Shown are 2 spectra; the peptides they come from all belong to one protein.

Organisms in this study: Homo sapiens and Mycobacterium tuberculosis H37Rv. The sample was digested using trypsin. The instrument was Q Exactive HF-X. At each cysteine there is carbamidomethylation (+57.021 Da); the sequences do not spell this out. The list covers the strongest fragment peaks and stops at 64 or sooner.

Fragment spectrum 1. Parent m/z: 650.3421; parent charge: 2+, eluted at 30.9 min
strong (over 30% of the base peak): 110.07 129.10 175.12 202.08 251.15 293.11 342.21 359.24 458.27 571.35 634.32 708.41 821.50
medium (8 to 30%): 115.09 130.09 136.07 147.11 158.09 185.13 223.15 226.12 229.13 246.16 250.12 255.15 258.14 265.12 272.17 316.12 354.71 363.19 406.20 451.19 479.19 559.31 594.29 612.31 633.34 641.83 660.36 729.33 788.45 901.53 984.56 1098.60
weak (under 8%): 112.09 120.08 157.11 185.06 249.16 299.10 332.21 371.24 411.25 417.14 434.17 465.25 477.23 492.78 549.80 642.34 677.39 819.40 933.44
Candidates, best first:
1. SNNYLHLSVPR: 99%
Labelled peaks:
110.07,imm H
112.09,imm R-NH3
136.07,imm Y
157.11,y1-H2O
158.09,y1-NH3
175.12,y1
185.06,b2-NH3
202.08,b2
223.15,internal LH-CO
251.15,internal LH
255.15,y2-NH3
272.17,y2
299.10,b3-NH3
316.12,b3
354.71,y6 2+
371.24,y3
411.25,y7 2+
451.19,a4
458.27,y4
479.19,b4
492.78,y8 2+
549.80,y9 2+
571.35,y5
641.83,parent-NH3 2+
708.41,y6
729.33,b6
821.50,y7
984.56,y8
1098.60,y9

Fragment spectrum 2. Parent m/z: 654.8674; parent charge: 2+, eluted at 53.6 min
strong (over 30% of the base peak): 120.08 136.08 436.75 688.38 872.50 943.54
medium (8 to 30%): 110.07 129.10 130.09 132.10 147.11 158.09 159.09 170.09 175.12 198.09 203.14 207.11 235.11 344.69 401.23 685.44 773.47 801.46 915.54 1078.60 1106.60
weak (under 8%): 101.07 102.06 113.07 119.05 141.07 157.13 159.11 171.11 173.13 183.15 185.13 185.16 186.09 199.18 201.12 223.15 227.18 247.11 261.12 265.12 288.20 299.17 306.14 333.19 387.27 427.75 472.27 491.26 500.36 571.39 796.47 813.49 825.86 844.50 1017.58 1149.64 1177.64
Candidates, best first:
1. RPYTVAIAAYAL: 99%
Labelled peaks:
132.10,y1
136.08,imm Y
171.11,internal VA
173.13,internal TV-CO
185.13,y2-H2O
201.12,internal TV
203.14,y2
207.11,internal AY-CO
235.11,internal AY
247.11,internal YT-H2O
261.12,internal PY
265.12,internal YT
306.14,internal AAY
344.69,b6 2+
401.23,b7 2+
427.75,b8-H2O 2+
436.75,b8 2+
472.27,b9 2+
688.38,b6
773.47,a7
801.46,b7
844.50,a8
872.50,b8
915.54,a9
943.54,b9
1078.60,a10
1106.60,b10
1149.64,a11
1177.64,b11

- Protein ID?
  Complement C3 (C3, Q2UVX4, Bos taurus).